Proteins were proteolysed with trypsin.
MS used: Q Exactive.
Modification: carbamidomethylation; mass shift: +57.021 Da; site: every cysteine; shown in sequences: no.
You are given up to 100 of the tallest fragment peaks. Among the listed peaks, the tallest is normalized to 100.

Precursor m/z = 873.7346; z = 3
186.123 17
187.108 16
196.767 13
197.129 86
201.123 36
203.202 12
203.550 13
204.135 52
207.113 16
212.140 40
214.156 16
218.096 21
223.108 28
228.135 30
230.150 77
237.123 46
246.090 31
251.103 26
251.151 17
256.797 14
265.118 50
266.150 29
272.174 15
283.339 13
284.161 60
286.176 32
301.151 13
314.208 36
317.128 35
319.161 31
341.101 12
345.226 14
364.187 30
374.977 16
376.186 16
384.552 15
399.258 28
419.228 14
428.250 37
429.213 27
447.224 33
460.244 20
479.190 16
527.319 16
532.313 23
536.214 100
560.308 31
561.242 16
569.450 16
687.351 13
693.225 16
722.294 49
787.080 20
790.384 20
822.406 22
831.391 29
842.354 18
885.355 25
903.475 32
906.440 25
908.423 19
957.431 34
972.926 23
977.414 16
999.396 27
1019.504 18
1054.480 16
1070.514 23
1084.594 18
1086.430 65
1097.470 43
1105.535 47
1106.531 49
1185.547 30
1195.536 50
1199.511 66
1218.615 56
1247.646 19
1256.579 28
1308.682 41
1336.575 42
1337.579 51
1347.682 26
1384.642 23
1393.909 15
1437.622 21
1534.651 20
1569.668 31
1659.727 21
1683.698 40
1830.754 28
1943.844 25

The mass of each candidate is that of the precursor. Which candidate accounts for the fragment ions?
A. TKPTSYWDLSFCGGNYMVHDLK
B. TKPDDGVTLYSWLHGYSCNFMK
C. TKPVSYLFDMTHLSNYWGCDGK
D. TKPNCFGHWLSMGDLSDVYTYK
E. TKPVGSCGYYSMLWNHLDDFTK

Final answer: C, TKPVSYLFDMTHLSNYWGCDGK. Series b and y, matched ions: 5 for A, 3 for B, 18 for C, 2 for D and 3 for E.

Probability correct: 99%
Peak identities: y2-H2O = 186.123; y2-NH3 = 187.108; y2 = 204.135; b2-H2O = 212.140; b2 = 230.150; int. PVS-H2O = 266.150; int. PVS = 284.161; y3-H2O = 301.151; y3 = 319.161; int. SYL = 364.187; int. LFD = 376.186; int. PVSY = 447.224; b8-NH3(2+) = 460.244; y4 = 479.190; y5 = 536.214; int. PVSYL = 560.308; y6 = 722.294; y14(2+) = 842.354; y7 = 885.355; y8 = 999.396; y9 = 1086.430; y18(2+) = 1097.470; y20(2+) = 1195.536; y10 = 1199.511; y11 = 1336.575; y11 isotope = 1337.579; y12 = 1437.622; y14 = 1683.698; y15 = 1830.754; y16 = 1943.844